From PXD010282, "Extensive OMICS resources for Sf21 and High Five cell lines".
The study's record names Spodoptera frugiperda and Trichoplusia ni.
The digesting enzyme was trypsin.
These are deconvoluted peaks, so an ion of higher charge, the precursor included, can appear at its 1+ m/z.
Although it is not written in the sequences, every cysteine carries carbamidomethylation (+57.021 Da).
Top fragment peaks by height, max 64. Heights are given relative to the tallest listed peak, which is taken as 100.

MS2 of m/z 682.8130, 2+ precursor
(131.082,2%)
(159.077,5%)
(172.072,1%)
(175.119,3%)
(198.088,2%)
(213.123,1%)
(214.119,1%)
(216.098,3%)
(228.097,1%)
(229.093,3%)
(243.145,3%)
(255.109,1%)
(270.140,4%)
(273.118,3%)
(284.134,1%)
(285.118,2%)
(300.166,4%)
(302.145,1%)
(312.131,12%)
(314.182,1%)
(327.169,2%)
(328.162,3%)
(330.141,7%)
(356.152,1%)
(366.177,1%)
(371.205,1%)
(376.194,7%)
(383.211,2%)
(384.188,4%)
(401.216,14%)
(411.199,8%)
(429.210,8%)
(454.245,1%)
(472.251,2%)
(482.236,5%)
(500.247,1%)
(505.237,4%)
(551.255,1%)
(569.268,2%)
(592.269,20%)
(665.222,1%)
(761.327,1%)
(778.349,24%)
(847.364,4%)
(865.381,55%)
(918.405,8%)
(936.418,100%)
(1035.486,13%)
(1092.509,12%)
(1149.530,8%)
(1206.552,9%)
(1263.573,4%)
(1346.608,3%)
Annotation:
- 175.119: y1
- 376.194: y3
- 505.237: y4
- 592.269: y5
- 778.349: y6
- 865.381: y7
- 936.418: y8
- 1035.486: y9
- 1092.509: y10
- 1149.530: y11
- 1206.552: y12
- 1263.573: y13
- 159.077: b2
- 216.098: b3
- 273.118: b4
- 330.141: b5
- 429.210: b6
- 500.247: b7
- 761.327: y6-NH3
- 847.364: y7-H2O
- 918.405: y8-H2O
- 198.088: b3-H2O
- 255.109: b4-H2O
- 312.131: b5-H2O
- 411.199: b6-H2O
- 482.236: b7-H2O
- 569.268: b8-H2O
- 131.082: a2
- 302.145: a5
- 401.216: a6
- 472.251: a7
- 172.072: internal GGG
- 214.119: internal GGV
- 229.093: internal GGGG
Best match: TGGGGVASWSESNR
Match probability: 0.99
Mods: none | Elemental formula: C55H85N19O22 | Calculated mass: 1363.6117 Da | Precursor mass error: -0.2 ppm | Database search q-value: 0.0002 | Precursor neutral mass: 1363.611 Da | Residues the ladder does not order: S12-N13